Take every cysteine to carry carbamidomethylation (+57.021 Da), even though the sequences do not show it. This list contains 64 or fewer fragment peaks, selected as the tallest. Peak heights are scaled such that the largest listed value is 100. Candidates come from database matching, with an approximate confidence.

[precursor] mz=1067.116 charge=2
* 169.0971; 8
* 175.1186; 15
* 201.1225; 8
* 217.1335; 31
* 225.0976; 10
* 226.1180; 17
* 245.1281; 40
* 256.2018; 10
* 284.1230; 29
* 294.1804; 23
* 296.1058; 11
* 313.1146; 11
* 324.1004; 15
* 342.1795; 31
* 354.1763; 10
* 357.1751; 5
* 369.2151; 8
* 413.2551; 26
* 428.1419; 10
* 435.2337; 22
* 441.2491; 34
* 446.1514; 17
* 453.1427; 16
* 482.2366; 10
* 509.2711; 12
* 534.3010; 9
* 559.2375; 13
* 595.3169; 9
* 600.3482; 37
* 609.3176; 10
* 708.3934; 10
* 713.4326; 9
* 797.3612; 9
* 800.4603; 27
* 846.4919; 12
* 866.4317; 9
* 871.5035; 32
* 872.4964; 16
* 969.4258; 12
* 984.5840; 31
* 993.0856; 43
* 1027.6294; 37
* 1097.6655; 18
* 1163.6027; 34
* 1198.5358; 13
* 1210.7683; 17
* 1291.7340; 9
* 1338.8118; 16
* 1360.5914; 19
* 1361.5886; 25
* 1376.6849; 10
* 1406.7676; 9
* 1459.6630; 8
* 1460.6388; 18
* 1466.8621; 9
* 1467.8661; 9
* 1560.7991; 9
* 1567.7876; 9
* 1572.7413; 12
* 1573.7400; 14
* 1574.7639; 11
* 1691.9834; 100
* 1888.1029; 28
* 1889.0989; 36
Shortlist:
- FPPVPQQQLLLASLPAGSLR picked at isotope +1 (90%)
Modified residues: none
Molecular formula: C99H162N26O26
Theoretical neutral mass: 2131.2154 Da
Intensity explained: 59%
Protein's organism: Homo sapiens
Observed mass: 2132.217 Da (M+1 peak)
Order not fixed by the main ion series: P5-Q6, P15-L19
Annotated peaks: int(PA) at 169.0971 | y1 at 175.1186 | int(SL) at 201.1225 | a2 at 217.1335 | int(PQ) at 226.1180 | b2 at 245.1281 | int(PPV) at 294.1804 | b3 at 342.1795 | int(PQQ) at 354.1763 | int(ASLP) at 369.2151 | a4 at 413.2551 | b4 at 441.2491 | int(PQQQ) at 482.2366 | int(PQQQL) at 595.3169 | y6 at 600.3482 | y7 at 713.4326 | y8 at 800.4603 | y16++ at 846.4919 | y9 at 871.5035 | y10 at 984.5840 | y19++ at 993.0856 | y11 at 1097.6655 | y12 at 1210.7683 | y13 at 1338.8118 | y14 at 1466.8621 | y14 iso1 at 1467.8661 | y16 at 1691.9834 | y18 at 1888.1029 | y18 iso1 at 1889.0989

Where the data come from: Sample organism: Homo sapiens. Colon mucosal biopsies from gastrointestinal healthy rheumatoid arthritis patients were analysed by label-free proteomics to look for inflammatory bowel disease-related changes. This submission holds only the 11 rheumatoid arthritis patients, each biopsy run in technical triplicate; ulcerative colitis and control samples were deposited separately. Conditions of this sample: material: colon mucosa biopsy; clinical group: rheumatoid arthritis, gastrointestinal healthy; method: label-free LC-MS/MS, Q Exactive Plus, positive DDA. The digestion used trypsin. Fragmentation used: HCD.